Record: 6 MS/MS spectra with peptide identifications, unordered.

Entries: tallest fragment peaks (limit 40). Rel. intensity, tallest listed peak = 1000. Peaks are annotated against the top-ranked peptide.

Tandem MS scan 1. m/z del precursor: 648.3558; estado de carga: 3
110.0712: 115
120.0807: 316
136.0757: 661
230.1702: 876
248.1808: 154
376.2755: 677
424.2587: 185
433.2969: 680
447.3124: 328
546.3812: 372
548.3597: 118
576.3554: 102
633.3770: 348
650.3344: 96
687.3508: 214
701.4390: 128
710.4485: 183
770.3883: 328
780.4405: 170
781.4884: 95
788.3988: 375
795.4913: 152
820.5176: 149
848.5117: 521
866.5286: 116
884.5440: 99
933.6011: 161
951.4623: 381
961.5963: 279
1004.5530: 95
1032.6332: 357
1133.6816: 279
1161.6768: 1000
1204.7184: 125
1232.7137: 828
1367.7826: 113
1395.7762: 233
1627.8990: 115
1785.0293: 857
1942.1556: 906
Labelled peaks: 376.2755: y1 +K(tmt) | 447.3124: y2 +A | 576.3554: y3 +E | 633.3770: y4 +G | 780.4405: y5 +F | 687.3508: b5 | 788.3988: b6 +T | 951.4623: b7 +Y | 770.3883: b6-18 | 120.0807: imm. F | 136.0757: imm. Y | 230.1702: cleaved tag
ID: (tmt)-SPASDTYIVFGEAK(tmt) (prob. 99%)
Molecular formula: C83[13C]8H141N17[15N]2O27 | Precursor error: +0.1 ppm | Residues the ladder does not order: S1-D5, I8-V9

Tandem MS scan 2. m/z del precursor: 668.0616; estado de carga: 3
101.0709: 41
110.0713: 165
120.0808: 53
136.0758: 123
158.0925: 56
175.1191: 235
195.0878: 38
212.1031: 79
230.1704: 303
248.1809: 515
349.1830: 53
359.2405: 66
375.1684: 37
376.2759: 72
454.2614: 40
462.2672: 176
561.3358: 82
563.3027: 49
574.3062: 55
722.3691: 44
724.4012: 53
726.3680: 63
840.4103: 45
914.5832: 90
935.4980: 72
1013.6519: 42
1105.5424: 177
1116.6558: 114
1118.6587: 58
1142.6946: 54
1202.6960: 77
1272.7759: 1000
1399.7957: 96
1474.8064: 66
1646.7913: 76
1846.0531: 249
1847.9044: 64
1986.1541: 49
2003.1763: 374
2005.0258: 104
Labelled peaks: 175.1191: y1 +R | 914.5832: b4 | 1013.6519: b5 +V | 1142.6946: b6 +E | 1399.7957: b8 +QE | 158.0925: y1-17 | 101.0709: imm. Q | 230.1704: cleaved tag
ID: (tmt)-QK(tmt)AQVEQELTTLR (prob. 90%)
Molecular formula: C81[13C]8H154N22[15N]2O27 | Precursor error: +0.3 ppm | Residues the ladder does not order: Q1-Q4, Q7-E8, L9-L12

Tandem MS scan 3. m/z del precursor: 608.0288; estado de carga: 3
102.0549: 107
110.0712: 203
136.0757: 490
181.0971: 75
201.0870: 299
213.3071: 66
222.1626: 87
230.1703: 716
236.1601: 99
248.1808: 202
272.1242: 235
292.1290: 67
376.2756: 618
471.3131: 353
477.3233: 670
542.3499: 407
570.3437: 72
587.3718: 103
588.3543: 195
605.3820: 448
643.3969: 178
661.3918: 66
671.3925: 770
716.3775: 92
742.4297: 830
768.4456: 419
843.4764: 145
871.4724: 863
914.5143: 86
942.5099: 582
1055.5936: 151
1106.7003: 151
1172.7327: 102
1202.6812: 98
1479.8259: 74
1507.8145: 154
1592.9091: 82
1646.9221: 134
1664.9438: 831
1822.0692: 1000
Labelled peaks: 376.2756: y1 +K(tmt) | 1106.7003: y5 | 1479.8259: y9 | 716.3775: b5 | 1202.6812: b7 +K(tmt)E | 1822.0692: precursor | 102.0549: imm. E | 230.1703: cleaved tag
ID: (tmt)-LGSNDK(tmt)EIMK(tmt) (prob. 90%)
Molecular formula: C71[13C]12H143N16[15N]3O23S | Precursor error: +0.4 ppm | Residues the ladder does not order: G2-D5, K6-E7, I8-M9

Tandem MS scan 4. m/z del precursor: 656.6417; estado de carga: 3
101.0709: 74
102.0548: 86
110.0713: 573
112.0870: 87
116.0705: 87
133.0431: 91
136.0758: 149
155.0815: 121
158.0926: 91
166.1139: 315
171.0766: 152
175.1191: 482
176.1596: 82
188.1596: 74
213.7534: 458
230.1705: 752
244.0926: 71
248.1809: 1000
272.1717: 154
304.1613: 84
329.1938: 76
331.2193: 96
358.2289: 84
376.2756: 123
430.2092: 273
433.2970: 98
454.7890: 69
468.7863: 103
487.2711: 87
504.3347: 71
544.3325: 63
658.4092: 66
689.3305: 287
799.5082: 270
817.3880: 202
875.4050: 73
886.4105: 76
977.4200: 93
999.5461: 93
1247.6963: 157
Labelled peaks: 175.1191: y1 +R | 331.2193: y2 +R | 166.1139: y2(2+) | 358.2289: b1 +(tmt)-Q | 487.2711: b2 +E | 689.3305: b4 +SD | 817.3880: b5 +Q | 977.4200: b6 +C(cam) | 158.0926: y1-17 | 875.4050: y7-17 | 101.0709: imm. Q | 102.0548: imm. E | 112.0870: imm. R-17 | 133.0431: imm. C(cam) | 230.1705: cleaved tag
ID: (tmt)-QESDQC(cam)VMEVSDRR (prob. 99%)
Molecular formula: C74[13C]4H131N24[15N]O30S2 | Precursor error: -0.4 ppm | Residues the ladder does not order: S3-D4, V7-D12

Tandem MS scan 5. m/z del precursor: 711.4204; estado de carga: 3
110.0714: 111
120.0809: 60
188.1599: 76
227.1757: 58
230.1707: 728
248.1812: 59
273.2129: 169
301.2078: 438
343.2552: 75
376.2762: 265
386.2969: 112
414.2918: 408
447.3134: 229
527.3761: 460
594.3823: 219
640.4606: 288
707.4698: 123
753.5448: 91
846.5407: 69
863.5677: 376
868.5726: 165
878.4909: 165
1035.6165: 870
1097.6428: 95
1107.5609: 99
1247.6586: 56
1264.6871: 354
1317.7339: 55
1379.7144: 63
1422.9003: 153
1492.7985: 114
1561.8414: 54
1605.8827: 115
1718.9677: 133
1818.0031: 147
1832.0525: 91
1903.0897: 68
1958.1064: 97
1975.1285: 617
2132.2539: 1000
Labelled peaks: 376.2762: y1 +K(tmt) | 447.3134: y2 +A | 594.3823: y3 +F | 707.4698: y4 +L | 863.5677: y5 +R | 1035.6165: y7 +GD | 1264.6871: y9 +ND | 1379.7144: y10 +D | 1492.7985: y11 +L | 1605.8827: y12 +I | 1718.9677: y13 +L | 1832.0525: y14 +I | 301.2078: b1 +(tmt)-A | 414.2918: b2 +I | 527.3761: b3 +L | 640.4606: b4 +I | 753.5448: b5 +L | 868.5726: b6 +D | 1097.6428: b8 +ND | 846.5407: y5-17 | 1247.6586: y9-17 | 273.2129: a1 | 386.2969: a2 | 2132.2539: precursor | 227.1757: IL internal | 120.0809: imm. F | 230.1707: cleaved tag
ID: (tmt)-AILILDNDGDRLFAK(tmt) (prob. 99%)
Molecular formula: C91[13C]8H164N22[15N]2O27 | Precursor error: -0.6 ppm | Residues the ladder does not order: N7-D8, G9-D10

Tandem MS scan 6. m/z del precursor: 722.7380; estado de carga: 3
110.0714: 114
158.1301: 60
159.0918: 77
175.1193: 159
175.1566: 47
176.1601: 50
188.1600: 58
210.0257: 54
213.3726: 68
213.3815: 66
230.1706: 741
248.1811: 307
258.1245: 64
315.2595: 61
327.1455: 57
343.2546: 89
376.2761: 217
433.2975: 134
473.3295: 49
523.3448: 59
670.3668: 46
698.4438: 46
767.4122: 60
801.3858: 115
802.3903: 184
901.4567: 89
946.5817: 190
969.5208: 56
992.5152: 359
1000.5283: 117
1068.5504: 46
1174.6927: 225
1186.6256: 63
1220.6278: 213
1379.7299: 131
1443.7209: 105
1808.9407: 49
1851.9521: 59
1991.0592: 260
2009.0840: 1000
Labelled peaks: 376.2761: y1 +K(tmt) | 433.2975: y2 +G | 992.5152: y6 | 1220.6278: y8 +LD | 343.2546: b1 +(tmt)-I | 946.5817: b4 +MK(tmt)D | 1174.6927: b6 +LD | 315.2595: a1 | 230.1706: cleaved tag
ID: (tmt)-IMK(tmt)DLDQC(cam)RDGK(tmt) (prob. 90%)
Molecular formula: C83[13C]12H163N22[15N]3O27S2 | Precursor error: +0.8 ppm | Residues the ladder does not order: M2-D4, L5-D6, Q7-D10

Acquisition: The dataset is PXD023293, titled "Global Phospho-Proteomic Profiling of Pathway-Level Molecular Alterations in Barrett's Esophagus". Sample organism: Homo sapiens. The digest was prepared with trypsin. Instrument = Q Exactive HF-X. The peak lists were processed by MaxQuant, which moves fragments of known charge to their 1+ m/z.